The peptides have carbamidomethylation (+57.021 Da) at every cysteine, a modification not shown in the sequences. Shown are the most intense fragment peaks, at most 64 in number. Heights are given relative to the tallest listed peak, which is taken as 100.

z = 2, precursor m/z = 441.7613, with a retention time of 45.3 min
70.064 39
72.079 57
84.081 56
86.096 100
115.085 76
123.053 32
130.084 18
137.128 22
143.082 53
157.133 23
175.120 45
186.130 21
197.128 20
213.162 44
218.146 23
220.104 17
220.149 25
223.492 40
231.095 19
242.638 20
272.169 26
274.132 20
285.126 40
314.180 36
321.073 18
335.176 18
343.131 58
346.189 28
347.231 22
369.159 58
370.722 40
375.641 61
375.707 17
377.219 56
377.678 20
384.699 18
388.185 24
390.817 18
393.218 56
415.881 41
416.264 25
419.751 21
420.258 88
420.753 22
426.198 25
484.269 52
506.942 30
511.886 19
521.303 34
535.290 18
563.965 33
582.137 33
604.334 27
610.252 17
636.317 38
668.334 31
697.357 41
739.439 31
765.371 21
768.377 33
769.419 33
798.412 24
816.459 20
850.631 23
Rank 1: [+43.0058]-VLHITTR, 90%
Backbone bonds with an ion: 5 of 6 | Precursor neutral mass: 881.508 Da
Assigned peaks: immonium V (72.079); immonium L/I (86.096); a(1) (115.085); b(1) (143.082); y(1) (175.120); y(5)++ (314.180); y(6)++ (370.722); y(3) (377.219); b(3) (393.218)

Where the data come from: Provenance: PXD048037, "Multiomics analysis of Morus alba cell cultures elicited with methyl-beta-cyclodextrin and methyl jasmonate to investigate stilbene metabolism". Organism: Morus alba. Recorded for this sample: material: suspension culture cells; extract: total protein, phenol extraction, tryptic digest; treatment: control (unelicited); time: 24 h. Digested with trypsin. Fragmentation: CID; instrument: 6550 iFunnel Q-TOF LC/MS.